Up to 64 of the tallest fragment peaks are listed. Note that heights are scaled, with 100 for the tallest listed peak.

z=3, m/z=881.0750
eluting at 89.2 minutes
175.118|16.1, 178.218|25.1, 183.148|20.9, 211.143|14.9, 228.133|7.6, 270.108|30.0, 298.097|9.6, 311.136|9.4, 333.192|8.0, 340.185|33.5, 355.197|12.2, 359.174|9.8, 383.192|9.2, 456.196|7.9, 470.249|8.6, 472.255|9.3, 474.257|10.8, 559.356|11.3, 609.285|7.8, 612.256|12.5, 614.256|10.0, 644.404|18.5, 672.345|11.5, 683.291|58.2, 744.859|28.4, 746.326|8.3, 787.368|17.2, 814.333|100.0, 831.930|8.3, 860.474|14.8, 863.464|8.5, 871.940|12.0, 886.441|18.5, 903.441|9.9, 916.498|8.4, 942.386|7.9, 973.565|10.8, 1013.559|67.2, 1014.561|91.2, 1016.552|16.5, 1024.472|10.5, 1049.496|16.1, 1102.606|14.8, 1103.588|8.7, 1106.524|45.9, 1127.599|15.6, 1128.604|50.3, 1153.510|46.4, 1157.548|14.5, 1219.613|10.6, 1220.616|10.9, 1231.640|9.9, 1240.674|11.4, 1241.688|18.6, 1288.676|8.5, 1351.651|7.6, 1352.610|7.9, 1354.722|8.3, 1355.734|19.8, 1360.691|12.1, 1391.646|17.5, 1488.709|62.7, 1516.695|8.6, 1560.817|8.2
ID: HC(cam)QSVAMPIEPGDIGYVDTTHWK
Confidence: almost certain, 99%
Modified residues: carbamidomethylation on C2
Formula: C116H173N31O36S2
Theoretical neutral mass: 2640.2101 Da
Precursor error: -2.6 ppm
Cleavages seen: 16 of 22
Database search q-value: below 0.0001
Protein match: Bombesin receptor-activated protein C6orf89 (C6orf89, Q6UWU4)
Protein positions: 303-325
Protein's organism: Homo sapiens
Precursor neutral mass: 2640.203 Da
Stretches of unproven order: H1-C2, Q3-V5, G12-D13, W22-K23
Labelled peaks: 333.192: y2, 470.249: y3, 672.345: y5, 787.368: y6, 886.441: y7, 1049.496: y8, 1106.524: y9, 1219.613: y10, 1391.646: y12, 1488.709: y13, 744.859: y13++, 298.097: b2, 612.256: b5, 683.291: b6, 814.333: b7, 456.196: b8++, 1024.472: b9, 1153.510: b10, 270.108: internal PGD, 340.185: internal PIE, 383.192: internal PGDI, 609.285: internal PIEPGD, 1220.616: y10 M+1
Probably mixed in: ESGMNLNPEVEGTLIR, charge 2, m/z 879.94; its peaks: 175.118: y1, 559.356: y5, 1013.559: y9, 1127.599: y10, 1354.722: y12

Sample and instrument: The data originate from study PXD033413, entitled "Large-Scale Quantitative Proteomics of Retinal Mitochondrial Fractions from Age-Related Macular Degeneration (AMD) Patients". Source organism: Homo sapiens. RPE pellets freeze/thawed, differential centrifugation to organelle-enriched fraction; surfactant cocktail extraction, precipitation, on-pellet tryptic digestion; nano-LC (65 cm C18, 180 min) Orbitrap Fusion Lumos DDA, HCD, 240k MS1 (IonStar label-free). Conditions of this sample: material: retinal pigment epithelium, organelle-enriched fraction; clinical group: early AMD (Minnesota Grading System stage 2). Protein cleavage by trypsin. Instrument = Orbitrap Fusion Lumos.